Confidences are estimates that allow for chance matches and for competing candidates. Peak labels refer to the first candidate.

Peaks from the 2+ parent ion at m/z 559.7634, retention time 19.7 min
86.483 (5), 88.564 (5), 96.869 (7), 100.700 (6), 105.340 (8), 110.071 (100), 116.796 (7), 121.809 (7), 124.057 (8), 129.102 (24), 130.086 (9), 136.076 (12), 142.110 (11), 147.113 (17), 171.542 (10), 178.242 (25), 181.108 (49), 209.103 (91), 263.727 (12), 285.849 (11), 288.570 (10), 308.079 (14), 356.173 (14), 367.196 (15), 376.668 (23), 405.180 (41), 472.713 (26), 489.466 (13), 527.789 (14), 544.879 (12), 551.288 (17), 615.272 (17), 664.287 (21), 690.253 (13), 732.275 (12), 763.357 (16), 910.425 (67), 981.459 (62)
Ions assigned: 147.113 y(1)+ +K, 367.196 y(3)+ +GY, 664.287 y(5)+ +C(+57.02)H, 763.357 y(6)+ +V, 910.425 y(7)+ +F, 981.459 y(8)+ +A, 209.103 b(2)+ +HA, 356.173 b(3)+ +F, 615.272 b(5)+ +VC(+57.02), 376.668 b(6)++ +H, 405.180 b(7)++ +G, 129.102 y(1)-H2O+, 130.086 y(1)-NH3+, 181.108 a(2)+, 110.071 imm. H, 136.076 imm. Y
Best candidate: HAFVC(+57.02)HGYK (0.99)
Mods: carbamidomethylation on C5 | Formula: C51H71N15O12S | Mass error: -0.4 ppm | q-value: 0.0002 | Residues whose order the peaks leave open: none

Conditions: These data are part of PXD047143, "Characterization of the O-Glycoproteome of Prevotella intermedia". Organism(s): Prevotella intermedia ATCC 25611 = DSM 20706. Proteolysis: trypsin. The mass spectrometer used was Orbitrap Fusion Lumos, with HCD as the fragmentation method.